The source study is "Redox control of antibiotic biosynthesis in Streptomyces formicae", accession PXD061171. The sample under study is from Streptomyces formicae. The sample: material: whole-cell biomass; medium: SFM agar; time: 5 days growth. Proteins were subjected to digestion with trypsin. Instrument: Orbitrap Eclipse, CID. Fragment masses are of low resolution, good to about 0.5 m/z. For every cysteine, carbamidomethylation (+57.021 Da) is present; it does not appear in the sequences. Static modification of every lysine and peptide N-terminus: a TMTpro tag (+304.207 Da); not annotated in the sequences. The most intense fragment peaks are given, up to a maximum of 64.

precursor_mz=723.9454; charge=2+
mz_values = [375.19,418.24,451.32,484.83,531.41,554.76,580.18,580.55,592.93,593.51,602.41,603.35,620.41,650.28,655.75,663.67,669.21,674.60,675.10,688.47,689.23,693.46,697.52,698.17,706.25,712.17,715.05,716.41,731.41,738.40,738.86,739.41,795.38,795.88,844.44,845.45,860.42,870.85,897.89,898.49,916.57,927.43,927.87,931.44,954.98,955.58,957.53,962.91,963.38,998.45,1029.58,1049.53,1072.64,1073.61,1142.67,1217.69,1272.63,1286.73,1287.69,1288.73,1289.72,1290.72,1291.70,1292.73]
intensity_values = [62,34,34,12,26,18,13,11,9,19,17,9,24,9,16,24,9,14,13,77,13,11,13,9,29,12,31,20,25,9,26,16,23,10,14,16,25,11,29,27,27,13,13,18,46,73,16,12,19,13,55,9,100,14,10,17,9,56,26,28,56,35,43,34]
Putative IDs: {"LIAELLDISR": "99%"}
Modifications: only the fixed ones
Formula: C59[13C]7H116N14[15N]2O19
Share of listed intensity explained: 32%
Cleavages seen: 8 of 9
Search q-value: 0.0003
Neutral mass: 1445.876 Da
Order not fixed by the main ion series: I8-S9
Explained peaks: 375.19: y(3), 418.24: b(1), 531.41: b(2), 602.41: b(3), 603.35: y(5), 715.05: p-H2O++, 716.41: y(6), 731.41: b(4), 844.44: b(5), 845.45: y(7), 898.49: y(8)-H2O, 916.57: y(8), 957.53: b(6), 1029.58: y(9), 1072.64: b(7), 1073.61: b(7) isotope, 1272.63: b(9)